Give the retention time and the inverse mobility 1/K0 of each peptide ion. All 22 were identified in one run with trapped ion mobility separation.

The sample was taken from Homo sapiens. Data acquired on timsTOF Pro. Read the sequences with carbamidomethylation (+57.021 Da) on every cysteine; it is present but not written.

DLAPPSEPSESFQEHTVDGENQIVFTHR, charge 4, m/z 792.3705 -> 1/K0 0.983, RT 61.5 min
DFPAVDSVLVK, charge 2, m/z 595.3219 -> 1/K0 0.910, RT 71.7 min
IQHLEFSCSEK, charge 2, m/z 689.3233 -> 1/K0 0.993, RT 32.0 min
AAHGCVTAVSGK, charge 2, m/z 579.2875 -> 1/K0 0.892, RT 8.2 min
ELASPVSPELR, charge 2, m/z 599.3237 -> 1/K0 0.897, RT 48.2 min
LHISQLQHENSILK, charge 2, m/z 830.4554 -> 1/K0 1.127, RT 41.5 min
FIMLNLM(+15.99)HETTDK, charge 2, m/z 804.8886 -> 1/K0 1.081, RT 54.9 min
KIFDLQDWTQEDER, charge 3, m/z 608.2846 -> 1/K0 0.833, RT 64.9 min
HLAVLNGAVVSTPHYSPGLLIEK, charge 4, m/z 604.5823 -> 1/K0 0.913, RT 68.2 min
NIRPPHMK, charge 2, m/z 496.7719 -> 1/K0 0.868, RT 15.1 min
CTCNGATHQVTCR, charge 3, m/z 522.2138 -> 1/K0 0.832, RT 12.9 min
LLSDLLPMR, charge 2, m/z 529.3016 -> 1/K0 0.855, RT 73.5 min
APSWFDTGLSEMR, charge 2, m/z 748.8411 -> 1/K0 1.002, RT 73.7 min
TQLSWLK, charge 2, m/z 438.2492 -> 1/K0 0.792, RT 48.2 min
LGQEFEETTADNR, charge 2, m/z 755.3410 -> 1/K0 1.005, RT 35.9 min
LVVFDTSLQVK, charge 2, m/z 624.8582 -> 1/K0 0.951, RT 67.7 min
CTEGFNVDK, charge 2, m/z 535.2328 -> 1/K0 0.854, RT 27.5 min
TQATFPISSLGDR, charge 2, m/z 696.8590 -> 1/K0 0.982, RT 56.8 min
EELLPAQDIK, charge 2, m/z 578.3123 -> 1/K0 0.910, RT 48.2 min
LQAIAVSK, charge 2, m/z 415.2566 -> 1/K0 0.776, RT 29.9 min
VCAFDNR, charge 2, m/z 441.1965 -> 1/K0 0.790, RT 21.0 min
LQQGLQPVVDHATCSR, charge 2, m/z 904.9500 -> 1/K0 1.120, RT 37.3 min